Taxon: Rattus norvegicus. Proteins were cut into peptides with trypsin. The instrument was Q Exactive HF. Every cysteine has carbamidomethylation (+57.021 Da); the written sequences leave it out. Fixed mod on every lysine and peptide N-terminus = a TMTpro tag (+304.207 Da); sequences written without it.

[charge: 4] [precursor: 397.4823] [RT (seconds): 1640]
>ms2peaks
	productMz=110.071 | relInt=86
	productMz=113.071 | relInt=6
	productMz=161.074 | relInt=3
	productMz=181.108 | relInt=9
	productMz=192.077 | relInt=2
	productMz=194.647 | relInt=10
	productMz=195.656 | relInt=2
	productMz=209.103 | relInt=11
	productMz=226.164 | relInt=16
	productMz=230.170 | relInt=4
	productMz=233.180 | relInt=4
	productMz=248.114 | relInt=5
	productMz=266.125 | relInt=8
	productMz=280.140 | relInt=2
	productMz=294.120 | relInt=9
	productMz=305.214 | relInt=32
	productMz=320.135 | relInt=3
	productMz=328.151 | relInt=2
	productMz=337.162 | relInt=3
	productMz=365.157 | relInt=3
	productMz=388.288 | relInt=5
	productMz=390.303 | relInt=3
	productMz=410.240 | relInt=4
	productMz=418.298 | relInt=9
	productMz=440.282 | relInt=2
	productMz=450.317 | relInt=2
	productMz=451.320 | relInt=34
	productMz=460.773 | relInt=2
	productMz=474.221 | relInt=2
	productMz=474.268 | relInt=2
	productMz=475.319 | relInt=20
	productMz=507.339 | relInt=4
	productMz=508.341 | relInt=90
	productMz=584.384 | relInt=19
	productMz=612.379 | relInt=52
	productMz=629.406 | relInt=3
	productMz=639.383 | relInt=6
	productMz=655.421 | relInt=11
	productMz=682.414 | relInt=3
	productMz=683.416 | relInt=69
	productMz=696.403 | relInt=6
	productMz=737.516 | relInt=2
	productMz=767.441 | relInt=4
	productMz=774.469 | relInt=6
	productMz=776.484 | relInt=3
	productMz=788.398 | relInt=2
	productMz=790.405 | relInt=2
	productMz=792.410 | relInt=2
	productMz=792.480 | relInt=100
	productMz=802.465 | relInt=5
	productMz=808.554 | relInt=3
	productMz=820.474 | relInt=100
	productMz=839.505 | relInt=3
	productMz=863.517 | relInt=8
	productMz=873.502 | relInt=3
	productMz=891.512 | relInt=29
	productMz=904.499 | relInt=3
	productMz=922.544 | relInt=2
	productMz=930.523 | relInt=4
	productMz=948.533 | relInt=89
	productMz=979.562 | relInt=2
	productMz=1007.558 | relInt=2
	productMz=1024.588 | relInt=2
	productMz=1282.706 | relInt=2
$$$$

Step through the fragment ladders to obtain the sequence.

Charge 4+ and m/z 397.4823 put the neutral mass of the precursor at 1585.900 Da.

y ions: C-terminus first, starting mass water plus a proton (19.018):
y1 451.320: +432.302 = K(+304.21)
y2 508.341: +57.021 = G
y3 639.383: +131.042 = M
y4 696.403: +57.020 = G
y5 767.441: +71.038 = A
y6 904.499: +137.058 = H
Delta (MH+ - last y): 682.41 = a stretch of undetermined residues

b series, N-terminal end first, starting from the mass of a proton (1.007):
b1 418.298: +417.291 = L/I with the terminal +304.21
b2 475.319: +57.021 = G
b3 612.379: +137.060 = H
b4 683.416: +71.037 = A
b5 820.474: +137.058 = H
b6 891.512: +71.038 = A
b7 948.533: +57.021 = G
Remaining mass between the last b ion and MH+ - H2O: 620.36 = a stretch of undetermined residues

We match the spectrum to LGHAHAGMGK, calculated mass 1585.901 Da. The steps do not tell L from I, so the letters chosen there are not shown by the ladders.

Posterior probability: 0.99
Assignments: 110.071 = imm(H), 181.108 = int(HA-CO), 209.103 = int(HA), 226.164 = y1 2+, 266.125 = int(GHA), 280.140 = int(AHA), 305.214 = cleaved tag, 337.162 = int(AHAG), 390.303 = a1, 418.298 = b1, 451.320 = y1, 475.319 = b2, 508.341 = y2, 584.384 = a3, 612.379 = b3, 639.383 = y3, 655.421 = a4, 683.416 = b4, 696.403 = y4, 767.441 = y5, 792.480 = a5, 802.465 = b5-H2O, 820.474 = b5, 863.517 = a6, 873.502 = b6-H2O, 891.512 = b6, 904.499 = y6, 930.523 = b7-H2O, 948.533 = b7